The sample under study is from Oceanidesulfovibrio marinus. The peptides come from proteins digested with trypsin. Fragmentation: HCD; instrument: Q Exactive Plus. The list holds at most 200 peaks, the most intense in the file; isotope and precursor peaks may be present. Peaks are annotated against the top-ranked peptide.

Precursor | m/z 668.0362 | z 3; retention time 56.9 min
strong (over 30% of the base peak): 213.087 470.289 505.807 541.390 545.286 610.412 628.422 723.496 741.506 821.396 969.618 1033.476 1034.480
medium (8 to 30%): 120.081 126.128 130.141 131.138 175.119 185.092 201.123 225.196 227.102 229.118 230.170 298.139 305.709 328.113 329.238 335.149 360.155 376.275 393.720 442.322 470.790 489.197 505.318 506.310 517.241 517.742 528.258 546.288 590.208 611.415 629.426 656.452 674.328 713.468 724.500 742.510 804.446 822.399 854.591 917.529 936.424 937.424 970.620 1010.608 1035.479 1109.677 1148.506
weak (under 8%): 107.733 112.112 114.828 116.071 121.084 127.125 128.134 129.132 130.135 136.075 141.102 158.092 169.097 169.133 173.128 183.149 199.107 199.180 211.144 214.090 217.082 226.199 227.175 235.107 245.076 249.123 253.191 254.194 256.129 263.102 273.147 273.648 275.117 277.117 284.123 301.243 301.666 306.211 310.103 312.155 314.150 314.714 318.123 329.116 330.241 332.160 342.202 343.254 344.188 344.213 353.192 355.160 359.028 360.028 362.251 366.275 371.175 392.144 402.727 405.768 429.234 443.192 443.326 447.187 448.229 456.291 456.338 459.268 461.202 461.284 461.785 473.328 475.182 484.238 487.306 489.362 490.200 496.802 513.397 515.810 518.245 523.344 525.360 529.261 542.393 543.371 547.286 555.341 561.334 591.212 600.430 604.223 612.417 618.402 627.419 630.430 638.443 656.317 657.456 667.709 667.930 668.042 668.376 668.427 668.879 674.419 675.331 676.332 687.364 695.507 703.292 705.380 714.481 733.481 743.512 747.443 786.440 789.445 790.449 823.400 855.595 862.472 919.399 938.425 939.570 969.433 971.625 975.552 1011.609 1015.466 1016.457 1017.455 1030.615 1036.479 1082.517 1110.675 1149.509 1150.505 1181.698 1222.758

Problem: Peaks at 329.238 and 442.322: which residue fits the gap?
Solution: Delta = 113.084; match: leucine or isoleucine (L/I) (residue mass 113.084).

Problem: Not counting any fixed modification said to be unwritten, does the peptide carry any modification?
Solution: Yes, specifically a TMT 6/10/11-plex tag on the N-terminus and carbamidomethylation on C14.

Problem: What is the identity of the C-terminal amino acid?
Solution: Arginine (R)

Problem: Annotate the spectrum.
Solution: 175.119 y1; 335.149 y2; 448.229 y3; 545.286 y4; 273.147 y4^2+; 674.328 y5; 821.396 y6; 936.424 y7; 1033.476 y8; 517.241 y8^2+; 1148.506 y9; 329.238 b1; 442.322 b2; 541.390 b3; 628.422 b4; 741.506 b5; 854.591 b6; 969.618 b7; 1181.698 b9; 158.092 y1-17; 318.123 y2-17; 528.258 y4-17; 656.317 y5-18; 919.399 y7-17; 1015.466 y8-18; 1016.457 y8-17; 610.412 b4-18; 723.496 b5-18; 301.243 a1; 513.397 a3; 600.430 a4; 173.128 int(SI-28); 183.149 int(PI-28); 185.092 int(DP-28); 199.107 int(EP-28); 199.180 int(II-28); 201.123 int(SI); 211.144 int(PI); 213.087 int(DP); 227.102 int(EP); 227.175 int(II); 229.118 int(ID); 235.107 int(DF-28); 249.123 int(FE-28); 263.102 int(DF); 277.117 int(FE); 328.113 int(DPD); 342.202 int(IID); 360.155 int(PDF); 371.175 int(PIC[+57.0215]); 392.144 int(DFE); 429.234 int(SIID); 475.182 int(DPDF); 489.197 int(PDFE); 120.081 imm F; 230.170 whole tag; 126.128 reporter; 127.125 reporter; 128.134 reporter; 129.132 reporter; 130.135 reporter; 130.141 reporter; 131.138 reporter; 121.084 imm F isotope; 214.090 int(DP) isotope; 273.648 y4^2+ isotope; 329.116 int(DPD) isotope; 330.241 b1 isotope; 443.326 b2 isotope; 490.200 int(PDFE) isotope; 517.742 y8^2+ isotope; 518.245 y8^2+ 2nd isotope; 529.261 y4-17 isotope; 542.393 b3 isotope; 546.288 y4 isotope; 611.415 b4-18 isotope; 612.417 b4-18 2nd isotope; 629.426 b4 isotope; 630.430 b4 2nd isotope; 675.331 y5 isotope; 676.332 y5 2nd isotope; 724.500 b5-18 isotope; 742.510 b5 isotope; 743.512 b5 2nd isotope; 822.399 y6 isotope; 823.400 y6 2nd isotope; 855.595 b6 isotope; 937.424 y7 isotope; 938.425 y7 2nd isotope; 970.620 b7 isotope; 971.625 b7 2nd isotope; 1017.455 y8-17 isotope; 1034.480 y8 isotope; 1035.479 y8 2nd isotope; 1036.479 y8 3rd isotope; 1149.509 y9 isotope; 1150.505 y9 2nd isotope

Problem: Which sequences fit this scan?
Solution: [+229.1629]-VIVSIIDPDFEPIC[+57.0215]R (0.99)

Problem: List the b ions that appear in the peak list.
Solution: b1, b2, b3, b4, b5, b6, b7 and b9.

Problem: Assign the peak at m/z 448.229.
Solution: m/z 448.229, ion y3, the last 3 residues (ICR), charge 1+.

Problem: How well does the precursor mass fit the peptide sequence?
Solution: The expected m/z is 668.0342, making the error +3.0 ppm.

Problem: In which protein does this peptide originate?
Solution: TrkA family potassium uptake protein (E8L03_18615, A0ABX6NMF7), residues 94 to 108; the same sequence is also encoded elsewhere (other genes: 1).